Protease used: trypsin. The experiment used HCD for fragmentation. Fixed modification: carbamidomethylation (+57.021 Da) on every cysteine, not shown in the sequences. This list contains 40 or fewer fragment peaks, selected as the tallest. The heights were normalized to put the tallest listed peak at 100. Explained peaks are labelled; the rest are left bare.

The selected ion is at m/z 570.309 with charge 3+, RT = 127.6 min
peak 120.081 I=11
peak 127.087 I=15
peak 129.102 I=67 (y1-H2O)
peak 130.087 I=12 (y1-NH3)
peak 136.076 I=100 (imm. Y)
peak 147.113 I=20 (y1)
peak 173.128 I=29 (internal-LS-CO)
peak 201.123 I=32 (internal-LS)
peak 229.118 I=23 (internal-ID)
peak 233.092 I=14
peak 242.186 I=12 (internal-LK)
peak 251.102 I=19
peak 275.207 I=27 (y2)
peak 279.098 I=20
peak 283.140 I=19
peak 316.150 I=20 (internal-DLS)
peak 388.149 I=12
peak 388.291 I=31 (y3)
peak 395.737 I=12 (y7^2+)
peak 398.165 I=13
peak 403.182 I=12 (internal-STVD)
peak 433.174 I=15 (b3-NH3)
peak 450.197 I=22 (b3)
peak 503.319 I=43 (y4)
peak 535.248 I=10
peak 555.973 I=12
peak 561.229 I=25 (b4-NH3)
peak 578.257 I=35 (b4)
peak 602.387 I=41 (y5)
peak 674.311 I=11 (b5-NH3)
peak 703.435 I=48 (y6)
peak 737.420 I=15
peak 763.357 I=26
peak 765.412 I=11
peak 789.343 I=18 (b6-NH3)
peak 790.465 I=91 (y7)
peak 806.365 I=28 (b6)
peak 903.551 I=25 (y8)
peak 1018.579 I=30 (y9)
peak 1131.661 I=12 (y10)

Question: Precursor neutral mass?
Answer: 1707.905 Da, obtained as 3 × (m/z − 1.00728).

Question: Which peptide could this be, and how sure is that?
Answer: [Carbamyl]-YDKQIDLSTVDLKK, probability 99%

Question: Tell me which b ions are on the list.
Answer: b3, b4 and b6.

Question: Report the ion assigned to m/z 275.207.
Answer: The ion at m/z 275.207 is y2, corresponding to the last 2 residues (KK), charge 1+.

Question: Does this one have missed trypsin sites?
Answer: n = 2; after K3 and K13.

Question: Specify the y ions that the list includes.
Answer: y1, y2, y3, y4, y5, y6, y7, y8, y9 and y10.